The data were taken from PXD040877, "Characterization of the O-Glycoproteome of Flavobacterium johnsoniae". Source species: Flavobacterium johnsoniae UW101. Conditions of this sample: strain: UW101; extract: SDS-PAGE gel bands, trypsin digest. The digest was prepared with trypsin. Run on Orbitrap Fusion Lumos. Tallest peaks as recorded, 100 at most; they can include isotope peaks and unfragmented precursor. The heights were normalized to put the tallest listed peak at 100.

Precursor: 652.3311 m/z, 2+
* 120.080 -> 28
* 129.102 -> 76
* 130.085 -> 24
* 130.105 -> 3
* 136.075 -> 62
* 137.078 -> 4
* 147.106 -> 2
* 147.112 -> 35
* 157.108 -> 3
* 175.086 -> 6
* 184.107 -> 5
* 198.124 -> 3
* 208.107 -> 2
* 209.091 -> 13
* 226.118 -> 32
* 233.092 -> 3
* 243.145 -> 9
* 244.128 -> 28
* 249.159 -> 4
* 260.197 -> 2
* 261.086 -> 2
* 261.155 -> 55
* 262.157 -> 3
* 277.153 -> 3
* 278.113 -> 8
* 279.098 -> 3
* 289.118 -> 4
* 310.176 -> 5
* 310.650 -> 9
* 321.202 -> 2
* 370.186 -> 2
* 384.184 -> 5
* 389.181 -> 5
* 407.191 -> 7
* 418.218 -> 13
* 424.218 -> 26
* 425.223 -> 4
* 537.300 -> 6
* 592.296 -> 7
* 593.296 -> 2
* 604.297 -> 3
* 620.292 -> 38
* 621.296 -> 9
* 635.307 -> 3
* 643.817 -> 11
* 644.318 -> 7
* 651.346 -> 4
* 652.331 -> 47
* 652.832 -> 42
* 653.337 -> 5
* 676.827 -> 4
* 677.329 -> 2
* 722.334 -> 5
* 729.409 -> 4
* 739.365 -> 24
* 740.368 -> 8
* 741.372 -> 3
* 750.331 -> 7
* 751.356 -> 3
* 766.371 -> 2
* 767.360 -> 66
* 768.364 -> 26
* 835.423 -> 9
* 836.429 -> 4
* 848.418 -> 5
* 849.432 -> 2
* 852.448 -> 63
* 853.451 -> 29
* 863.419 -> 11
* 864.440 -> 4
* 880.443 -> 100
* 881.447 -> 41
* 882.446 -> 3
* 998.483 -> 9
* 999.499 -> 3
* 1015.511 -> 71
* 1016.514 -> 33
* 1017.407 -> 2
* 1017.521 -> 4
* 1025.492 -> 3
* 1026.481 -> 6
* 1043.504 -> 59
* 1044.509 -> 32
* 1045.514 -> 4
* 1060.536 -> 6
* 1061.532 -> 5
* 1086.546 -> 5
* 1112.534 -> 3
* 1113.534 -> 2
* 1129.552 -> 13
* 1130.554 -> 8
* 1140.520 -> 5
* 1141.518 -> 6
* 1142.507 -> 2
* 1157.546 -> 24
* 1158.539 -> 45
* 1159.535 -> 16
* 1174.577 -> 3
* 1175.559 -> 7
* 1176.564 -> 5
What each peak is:
147.112,y1 +K
261.155,y2 +N
424.218,y3 +Y
537.300,y4 +L
418.218,b3 +RFN
620.292,b4 +W[+15.9949]
310.650,b4^2+
767.360,b5 +F
384.184,b5^2+
880.443,b6 +L
1043.504,b7 +Y
1157.546,b8 +N
129.102,y1-H2O
130.085,y1-NH3
243.145,y2-H2O
244.128,y2-NH3
407.191,y3-NH3
750.331,b5-NH3
863.419,b6-NH3
1025.492,b7-H2O
1026.481,b7-NH3
1140.520,b8-NH3
592.296,a4
739.365,a5
852.448,a6
1015.511,a7
1129.552,a8
643.817,p-NH3^2+
652.331,p^2+
249.159,int. LY-CO
277.153,int. LY
278.113,int. YN
120.080,imm F
136.075,imm Y
130.105,y1-H2O isotope
137.078,imm Y isotope
262.157,y2 isotope
425.223,y3 isotope
593.296,a4 isotope
621.296,b4 isotope
644.318,p-NH3^2+ isotope
652.832,p^2+ isotope
653.337,p^2+ 2nd isotope
740.368,a5 isotope
741.372,a5 2nd isotope
768.364,b5 isotope
853.451,a6 isotope
881.447,b6 isotope
882.446,b6 2nd isotope
1016.514,a7 isotope
1017.521,a7 2nd isotope
1044.509,b7 isotope
1045.514,b7 2nd isotope
1130.554,a8 isotope
1141.518,b8-NH3 isotope
Putative peptide: RFNW[+15.9949]FLYNK
Match confidence: 0.90
Formula: C64H86N16O14; Calculated mass: 1302.6509 Da; Explained intensity: 82%; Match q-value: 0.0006; Protein match: 4Fe-4S ferredoxin, iron-sulfur binding domain protein (Fjoh_1635, A5FJF2); Location: 895-903; Order not fixed by the main ion series: R1-N3